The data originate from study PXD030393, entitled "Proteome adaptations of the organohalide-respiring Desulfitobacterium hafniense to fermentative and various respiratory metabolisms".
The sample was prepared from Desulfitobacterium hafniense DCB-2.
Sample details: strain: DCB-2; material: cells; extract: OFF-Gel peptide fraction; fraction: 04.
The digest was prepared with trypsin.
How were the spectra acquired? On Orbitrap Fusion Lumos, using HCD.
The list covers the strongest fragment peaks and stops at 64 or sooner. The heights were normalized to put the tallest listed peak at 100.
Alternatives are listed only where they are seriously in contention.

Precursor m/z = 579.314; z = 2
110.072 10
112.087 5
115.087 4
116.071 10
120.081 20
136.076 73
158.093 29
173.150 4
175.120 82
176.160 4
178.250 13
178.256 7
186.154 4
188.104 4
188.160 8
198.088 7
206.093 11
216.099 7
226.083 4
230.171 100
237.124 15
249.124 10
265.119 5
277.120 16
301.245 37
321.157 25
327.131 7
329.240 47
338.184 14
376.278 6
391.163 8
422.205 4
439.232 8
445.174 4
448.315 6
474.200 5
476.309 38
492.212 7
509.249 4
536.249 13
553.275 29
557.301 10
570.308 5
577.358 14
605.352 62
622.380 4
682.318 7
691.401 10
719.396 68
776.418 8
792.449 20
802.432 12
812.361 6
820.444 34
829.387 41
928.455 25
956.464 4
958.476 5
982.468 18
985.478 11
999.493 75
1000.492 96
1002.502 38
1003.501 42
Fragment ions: y1 175.120, y2 338.184, y3 439.232, y4 553.275, y5 682.318, y6 829.387, b1 329.240, b2 476.309, b3 605.352, b4 719.396, b5 820.444, y1-NH3 158.093, y2-NH3 321.157, y3-NH3 422.205, y4-NH3 536.249, y6-NH3 812.361, b5-H2O 802.432, a1 301.245, a2 448.315, a3 577.358, a4 691.401, a5 792.449, prec-H2O++ 570.308, internal NT-CO 188.104, internal NT-H2O 198.088, internal NT 216.099, internal TY-CO 237.124, internal FE-CO 249.124, internal TY 265.119, internal FE 277.120, internal FEN 391.163, internal FENT 492.212, Imm-R-NH3 112.087, Imm-F 120.081, Imm-Y 136.076, whole tag 230.171
Top hit: (+229.16)-VFENTYR (0.99)
Modified residues: a TMT 6/10/11-plex tag on the N-terminus | Formula: C50[13C]4H81N12[15N]O15 | Monoisotopic mass: 1156.6080 Da | Explained intensity: 67% | Bond coverage: 6 of 6 | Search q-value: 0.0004 | Source protein: Nucleotide sugar dehydrogenase (Dhaf_4504, B8FWK7) | Protein positions: 231-237 | Taxon: Desulfitobacterium hafniense | Neutral mass: 1156.613 Da